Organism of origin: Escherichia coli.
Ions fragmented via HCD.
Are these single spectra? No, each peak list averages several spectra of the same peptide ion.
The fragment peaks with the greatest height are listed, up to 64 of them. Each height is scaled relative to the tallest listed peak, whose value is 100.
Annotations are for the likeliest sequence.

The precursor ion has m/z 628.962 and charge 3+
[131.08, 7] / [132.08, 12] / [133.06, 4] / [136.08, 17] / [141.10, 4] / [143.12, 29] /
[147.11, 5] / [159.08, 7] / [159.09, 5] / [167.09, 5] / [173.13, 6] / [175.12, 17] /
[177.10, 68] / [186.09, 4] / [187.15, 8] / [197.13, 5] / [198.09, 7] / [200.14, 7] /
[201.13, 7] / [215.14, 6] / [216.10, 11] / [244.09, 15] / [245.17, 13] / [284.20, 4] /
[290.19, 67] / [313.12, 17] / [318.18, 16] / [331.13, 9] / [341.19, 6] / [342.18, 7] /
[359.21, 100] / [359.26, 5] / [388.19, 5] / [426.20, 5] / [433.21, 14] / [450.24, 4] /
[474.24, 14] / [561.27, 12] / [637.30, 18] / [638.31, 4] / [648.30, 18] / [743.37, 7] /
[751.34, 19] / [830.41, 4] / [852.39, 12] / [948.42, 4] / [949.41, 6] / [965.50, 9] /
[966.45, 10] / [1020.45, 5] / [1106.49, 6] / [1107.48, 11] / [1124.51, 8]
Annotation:
175.12: y1 +R
359.21: y3 +PS
474.24: y4 +D
637.30: y5 +Y
751.34: y6 +N
852.39: y7 +T
1124.51: y10 +SAN
318.18: b2 +(+57.02)-FI
433.21: b3 +D
561.27: b4 +Q
648.30: b5 +S
341.19: y3-H2O
342.18: y3-NH3
948.42: y8-H2O
949.41: y8-NH3
1020.45: y9-NH3
1106.49: y10-H2O
1107.48: y10-NH3
743.37: b6-H2O
830.41: b7-H2O
177.10: a1
290.19: a2
131.08: int SA-CO
159.08: int SA
173.13: int SI-CO
186.09: int AN
198.09: int QS-H2O
201.13: int SI
216.10: int QS
244.09: int DQ
313.12: int DQS-H2O
331.13: int DQS
136.08: immonium Y
638.31: y5 13C
Leading candidate: (+57.02)-FIDQSISANTNYDPSR - confident
Modified residues: carbamidomethylation on the N-terminus; Monoisotopic mass: 1883.8650 Da; Share of listed intensity explained: 79%; Protein: Ribonucleoside-diphosphate reductase 1 subunit alpha (nrdA, P00452); Species: Escherichia coli; Residues whose order the peaks leave open: F1-I2, S7-N9, P14-S15